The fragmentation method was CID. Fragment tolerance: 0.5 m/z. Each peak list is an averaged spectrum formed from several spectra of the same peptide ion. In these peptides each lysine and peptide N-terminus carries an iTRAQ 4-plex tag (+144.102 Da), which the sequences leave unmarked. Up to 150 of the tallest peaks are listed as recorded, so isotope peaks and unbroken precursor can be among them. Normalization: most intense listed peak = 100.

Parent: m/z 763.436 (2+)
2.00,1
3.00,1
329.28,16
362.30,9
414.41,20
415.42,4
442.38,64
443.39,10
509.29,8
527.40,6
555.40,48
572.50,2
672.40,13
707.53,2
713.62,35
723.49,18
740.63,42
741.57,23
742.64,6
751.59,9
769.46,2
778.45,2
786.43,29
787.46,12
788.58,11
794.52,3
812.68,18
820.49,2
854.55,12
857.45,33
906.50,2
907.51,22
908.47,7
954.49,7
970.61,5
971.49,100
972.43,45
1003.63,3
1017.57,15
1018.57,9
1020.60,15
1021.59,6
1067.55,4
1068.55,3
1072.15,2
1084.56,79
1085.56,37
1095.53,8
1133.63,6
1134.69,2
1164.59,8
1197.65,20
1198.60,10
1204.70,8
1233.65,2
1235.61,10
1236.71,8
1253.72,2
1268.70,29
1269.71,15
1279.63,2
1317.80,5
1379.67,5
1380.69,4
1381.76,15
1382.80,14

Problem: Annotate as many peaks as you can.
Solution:
362.30,y2 +AK
509.29,y3 +M[Oxidation]
672.40,y4 +Y
786.43,y5 +N
857.45,y6 +A
971.49,y7 +N
1084.56,y8 +L
1197.65,y9 +I
1268.70,y10 +A
329.28,b2 +IA
442.38,b3 +I
555.40,b4 +L
740.63,b6 +NA
854.55,b7 +N
1017.57,b8 +Y
1164.59,b9 +M[Oxidation]
1235.61,b10 +A
769.46,y5-NH3
954.49,y7-NH3
1067.55,y8-NH3
723.49,b6-NH3
414.41,a3
527.40,a4
443.39,b3 13C
741.57,b6 13C
787.46,y5 13C
972.43,y7 13C
1018.57,b8 13C
1068.55,y8-NH3 13C
1085.56,y8 13C
1198.60,y9 13C
1236.71,b10 13C
1269.71,y10 13C

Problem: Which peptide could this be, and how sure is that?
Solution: IAILNANYM[Oxidation]AK (0.99)

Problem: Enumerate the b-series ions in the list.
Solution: b2, b3, b4, b6, b7, b8, b9 and b10.

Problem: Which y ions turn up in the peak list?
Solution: y2, y3, y4, y5, y6, y7, y8, y9 and y10.

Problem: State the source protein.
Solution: Glycine dehydrogenase (decarboxylating) 1, mitochondrial (GLDP1, Q94B78), residues 855 to 865 (shared; other genes: 1).